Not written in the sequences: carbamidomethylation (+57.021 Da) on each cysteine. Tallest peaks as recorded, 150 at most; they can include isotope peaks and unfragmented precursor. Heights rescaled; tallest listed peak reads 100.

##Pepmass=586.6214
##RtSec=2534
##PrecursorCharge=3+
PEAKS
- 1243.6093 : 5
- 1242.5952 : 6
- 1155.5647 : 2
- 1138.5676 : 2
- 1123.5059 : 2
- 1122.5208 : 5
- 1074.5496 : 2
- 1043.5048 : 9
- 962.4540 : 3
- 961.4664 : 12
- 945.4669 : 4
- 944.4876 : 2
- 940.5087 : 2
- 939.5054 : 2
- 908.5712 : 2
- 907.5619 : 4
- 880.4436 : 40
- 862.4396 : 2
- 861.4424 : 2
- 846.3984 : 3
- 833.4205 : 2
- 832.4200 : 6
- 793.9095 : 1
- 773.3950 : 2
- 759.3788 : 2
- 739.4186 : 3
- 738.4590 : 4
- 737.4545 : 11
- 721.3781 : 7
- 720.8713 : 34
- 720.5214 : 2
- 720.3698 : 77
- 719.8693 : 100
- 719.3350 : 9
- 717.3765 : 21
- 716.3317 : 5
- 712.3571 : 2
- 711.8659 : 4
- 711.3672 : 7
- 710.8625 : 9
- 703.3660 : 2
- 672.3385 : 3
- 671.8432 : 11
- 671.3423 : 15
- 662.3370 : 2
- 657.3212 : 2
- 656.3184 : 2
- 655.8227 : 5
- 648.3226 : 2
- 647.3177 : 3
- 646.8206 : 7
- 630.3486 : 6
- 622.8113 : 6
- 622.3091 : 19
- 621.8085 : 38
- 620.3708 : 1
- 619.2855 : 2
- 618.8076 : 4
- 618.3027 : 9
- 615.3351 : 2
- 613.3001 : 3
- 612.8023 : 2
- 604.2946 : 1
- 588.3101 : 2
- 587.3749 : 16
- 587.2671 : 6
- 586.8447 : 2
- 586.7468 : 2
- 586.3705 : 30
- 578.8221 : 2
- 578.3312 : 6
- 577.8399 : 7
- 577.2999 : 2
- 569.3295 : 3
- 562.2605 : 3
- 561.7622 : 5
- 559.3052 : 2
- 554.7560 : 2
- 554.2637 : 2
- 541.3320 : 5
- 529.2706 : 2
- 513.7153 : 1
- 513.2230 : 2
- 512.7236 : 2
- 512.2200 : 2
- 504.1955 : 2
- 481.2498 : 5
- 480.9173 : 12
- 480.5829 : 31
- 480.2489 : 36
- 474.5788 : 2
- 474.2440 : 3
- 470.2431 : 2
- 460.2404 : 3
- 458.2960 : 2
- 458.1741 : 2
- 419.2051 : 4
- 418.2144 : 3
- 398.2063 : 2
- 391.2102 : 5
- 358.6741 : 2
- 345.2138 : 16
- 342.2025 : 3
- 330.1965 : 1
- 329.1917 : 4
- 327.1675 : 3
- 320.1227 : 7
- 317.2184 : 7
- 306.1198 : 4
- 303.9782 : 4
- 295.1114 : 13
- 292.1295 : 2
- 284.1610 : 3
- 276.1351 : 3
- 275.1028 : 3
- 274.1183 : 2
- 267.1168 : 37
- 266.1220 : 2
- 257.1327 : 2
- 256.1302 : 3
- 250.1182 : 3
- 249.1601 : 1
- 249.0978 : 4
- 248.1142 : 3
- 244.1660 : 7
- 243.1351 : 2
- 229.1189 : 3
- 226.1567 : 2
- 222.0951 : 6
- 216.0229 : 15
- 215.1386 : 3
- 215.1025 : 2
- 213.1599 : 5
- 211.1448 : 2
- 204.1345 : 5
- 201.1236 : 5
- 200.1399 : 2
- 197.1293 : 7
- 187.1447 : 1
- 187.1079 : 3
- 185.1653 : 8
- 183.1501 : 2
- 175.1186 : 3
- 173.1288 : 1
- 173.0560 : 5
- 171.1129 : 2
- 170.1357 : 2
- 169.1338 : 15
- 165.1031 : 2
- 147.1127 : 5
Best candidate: DGFPVSSEAERHELGK (near certain)
PTMs: none
Molecular formula: C75H116N22O27
Calculated monoisotopic mass: 1756.8380 Da
Precursor mass error: +2.5 ppm
Cleavages seen: 9 of 15
Stretches of unproven order: D1-G2, S6-E8, A9-E10, R11-E13
Assigned peaks: 719.8693 (y13^2) | 720.3698 (y13^2 isotope) | 621.8085 (y11^2) | 480.2489 (y13^3) | 720.8713 (y13^2 2nd isotope) | 480.5829 (y13^3 isotope) | 622.3091 (y11^2 isotope) | 671.3423 (y12^2) | 480.9173 (y13^3 2nd isotope) | 671.8432 (y12^2 isotope) | 710.8625 (y13-H2O^2) | 721.3781 (y13^2 3rd isotope) | 320.1227 (b3) | 317.2184 (y3) | 711.3672 (y13-H2O^2 isotope) | 622.8113 (y11^2 2nd isotope) | 147.1127 (y1) | 204.1345 (y2) | 481.2498 (y13^3 3rd isotope) | 173.0560 (b2) | 711.8659 (y13-H2O^2 2nd isotope) | 672.3385 (y12^2 2nd isotope) | 284.1610 (int(PVS)) | 613.3001 (y11-NH3^2) | 187.1079 (y2-NH3) | 739.4186 (y6) | 529.2706 (y14^3) | 292.1295 (a3) | 662.3370 (y12-H2O^2) | 939.5054 (y8) | 612.8023 (y11-H2O^2) | 940.5087 (y8 isotope)

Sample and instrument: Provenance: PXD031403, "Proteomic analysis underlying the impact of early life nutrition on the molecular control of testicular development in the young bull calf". Taxon: Bos taurus. Experimental condition: material: testes parenchyma. Proteins were proteolysed with trypsin. Spectra were acquired by HCD fragmentation; the instrument was Q Exactive.